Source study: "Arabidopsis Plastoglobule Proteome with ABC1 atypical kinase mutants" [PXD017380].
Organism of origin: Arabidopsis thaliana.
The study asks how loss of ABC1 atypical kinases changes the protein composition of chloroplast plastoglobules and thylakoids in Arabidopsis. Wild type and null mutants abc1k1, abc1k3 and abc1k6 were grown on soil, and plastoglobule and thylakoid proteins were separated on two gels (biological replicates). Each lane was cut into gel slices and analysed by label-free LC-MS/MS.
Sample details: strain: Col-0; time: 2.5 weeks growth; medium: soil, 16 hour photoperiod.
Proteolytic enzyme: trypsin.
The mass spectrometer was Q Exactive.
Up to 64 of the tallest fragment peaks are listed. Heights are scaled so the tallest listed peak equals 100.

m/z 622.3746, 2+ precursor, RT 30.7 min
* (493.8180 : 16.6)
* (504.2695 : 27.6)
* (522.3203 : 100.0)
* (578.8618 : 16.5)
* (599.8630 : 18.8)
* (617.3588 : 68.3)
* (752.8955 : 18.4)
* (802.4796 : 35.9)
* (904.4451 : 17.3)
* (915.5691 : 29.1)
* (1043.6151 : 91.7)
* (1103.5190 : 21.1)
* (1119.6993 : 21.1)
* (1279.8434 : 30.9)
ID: SLGALK[Carbamidomethyl]IVTER
Posterior probability: 90%
Other possibilities: none
PTMs: carbamidomethylation on K6
Matched intensity: 72%
Bonds covered: 6 of 10
Precursor neutral mass: 1242.735 Da
Stretches of unproven order: G3-A4, V8-R11
Peaks accounted for:
504.27: y4
522.32: y9(2+)
578.86: y10(2+)
617.36: y5
802.48: y6
915.57: y7
1043.62: y9